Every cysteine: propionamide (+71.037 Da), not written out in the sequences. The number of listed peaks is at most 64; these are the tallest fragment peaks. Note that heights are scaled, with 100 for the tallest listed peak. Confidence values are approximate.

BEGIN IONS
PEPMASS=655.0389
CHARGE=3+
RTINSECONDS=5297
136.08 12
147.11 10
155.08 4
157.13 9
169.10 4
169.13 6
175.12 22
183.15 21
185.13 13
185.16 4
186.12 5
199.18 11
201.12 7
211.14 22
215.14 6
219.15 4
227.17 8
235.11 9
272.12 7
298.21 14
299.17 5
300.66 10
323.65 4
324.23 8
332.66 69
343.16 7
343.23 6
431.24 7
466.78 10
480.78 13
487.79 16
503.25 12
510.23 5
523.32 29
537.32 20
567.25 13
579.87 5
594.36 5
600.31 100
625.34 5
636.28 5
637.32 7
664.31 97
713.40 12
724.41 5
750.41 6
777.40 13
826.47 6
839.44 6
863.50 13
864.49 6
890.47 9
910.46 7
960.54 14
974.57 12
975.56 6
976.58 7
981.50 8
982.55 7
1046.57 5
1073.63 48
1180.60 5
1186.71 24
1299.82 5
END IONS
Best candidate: LPLLLTHEGVLLPGSTM(ox)R
Est. probability: 99%
PTMs: oxidation on M17
Formula: C88H151N23O25S
Precursor error: -1.2 ppm
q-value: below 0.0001
Protein match: Lon protease homolog 2, peroxisomal (LONP2, Q3SX23)
Residues the ladder does not order: L1-P2, L4-E8, S15-M17
Identified fragments: {"175.12": "y1", "510.23": "y4", "567.25": "y5", "664.31": "y6", "332.66": "y6^2", "777.40": "y7", "890.47": "y8", "1046.57": "y10", "211.14": "b2", "324.23": "b3", "974.57": "b9", "487.79": "b9^2", "1073.63": "b10", "537.32": "b10^2", "1186.71": "b11", "1299.82": "b12", "503.25": "y5-CH4SO", "600.31": "y6-CH4SO", "300.66": "y6-CH4SO^2", "323.65": "y6-H2O^2", "183.15": "a2", "155.08": "PG internal", "199.18": "LL-CO internal", "215.14": "LT internal", "227.17": "LL internal", "343.16": "PGST internal"}

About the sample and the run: The sample originates from Bos taurus. Experimental condition: strain: German Holstein; material: kidney cortex and medulla; medium: total mixed ration, 15% crude protein. Enzyme: trypsin. Note that the instrument was Q Exactive HF.